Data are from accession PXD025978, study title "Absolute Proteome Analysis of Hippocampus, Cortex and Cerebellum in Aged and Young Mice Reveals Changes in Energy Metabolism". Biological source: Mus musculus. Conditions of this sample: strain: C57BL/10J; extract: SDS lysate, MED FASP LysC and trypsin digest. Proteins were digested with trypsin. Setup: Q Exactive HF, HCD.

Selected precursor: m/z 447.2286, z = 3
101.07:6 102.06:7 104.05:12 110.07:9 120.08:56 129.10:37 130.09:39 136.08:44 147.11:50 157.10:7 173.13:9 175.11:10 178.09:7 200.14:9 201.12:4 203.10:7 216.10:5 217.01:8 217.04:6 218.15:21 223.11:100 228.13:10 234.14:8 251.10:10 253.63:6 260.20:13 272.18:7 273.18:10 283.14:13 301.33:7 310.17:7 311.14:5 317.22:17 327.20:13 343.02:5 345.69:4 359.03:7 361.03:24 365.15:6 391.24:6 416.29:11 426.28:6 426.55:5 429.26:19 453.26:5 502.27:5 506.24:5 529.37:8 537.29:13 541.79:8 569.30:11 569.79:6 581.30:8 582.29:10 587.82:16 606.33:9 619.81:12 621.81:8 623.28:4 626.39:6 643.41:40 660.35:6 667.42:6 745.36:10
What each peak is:
147.11 y1 +K
260.20 y2 +L
391.24 y3 +M
606.33 y5 +SQ
569.30 y9++
619.81 y10++ +T
203.10 b2 +TT
506.24 b4 +M[Oxidation]R
253.63 b4++
311.14 b5++ +D
129.10 y1-H2O
130.09 y1-NH3
502.27 y4-NH3
537.29 y9-CH4SO++
587.82 y10-CH4SO++
175.11 a2
101.07 Imm-Q
104.05 Imm-M
Putative peptide: TTM[Oxidation]RDLSQMLK
Probability correct: 99%
Mods: oxidation on M3
Precursor error: +0.3 ppm
Bond coverage: 8 of 10
Organism: Mus musculus
Order not fixed by the main ion series: M3-R4, S7-Q8
Looks chimeric with: SYNLVVAK/2 at m/z 447.26, with y2 218.15, b2 251.10, y3 317.22, b3 365.15, y4 416.29, y5 529.37, y6 643.41